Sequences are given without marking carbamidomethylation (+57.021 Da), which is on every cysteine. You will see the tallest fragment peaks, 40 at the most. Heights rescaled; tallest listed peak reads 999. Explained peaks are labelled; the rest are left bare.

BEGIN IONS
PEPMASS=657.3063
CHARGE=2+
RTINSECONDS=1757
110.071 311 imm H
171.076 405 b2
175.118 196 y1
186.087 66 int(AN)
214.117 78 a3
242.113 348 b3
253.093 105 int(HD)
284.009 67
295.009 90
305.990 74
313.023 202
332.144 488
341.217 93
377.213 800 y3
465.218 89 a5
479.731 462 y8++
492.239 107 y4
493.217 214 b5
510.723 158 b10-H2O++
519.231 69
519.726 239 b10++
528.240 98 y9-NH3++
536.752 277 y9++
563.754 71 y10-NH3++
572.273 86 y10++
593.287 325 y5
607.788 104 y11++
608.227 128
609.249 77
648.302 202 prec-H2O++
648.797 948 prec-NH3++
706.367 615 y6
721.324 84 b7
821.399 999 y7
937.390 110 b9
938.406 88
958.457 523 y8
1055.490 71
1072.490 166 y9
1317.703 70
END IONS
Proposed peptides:
  (+42.01)-GAANHDLTDTTR (0.99)
Modifications: acetylation on the N-terminus; Chemical formula: C52H84N18O22; Precursor mass error: -2.1 ppm; Cleavages seen: 11 of 11; From protein: DISP complex protein LRCH3 (LRCH3, Q96II8); Position in protein: 75-86; Species: Homo sapiens; Measured neutral mass: 1312.598 Da; Residues whose order the peaks leave open: none

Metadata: The analysed material came from Homo sapiens. Protease for the digest: trypsin. The fragments were produced by HCD.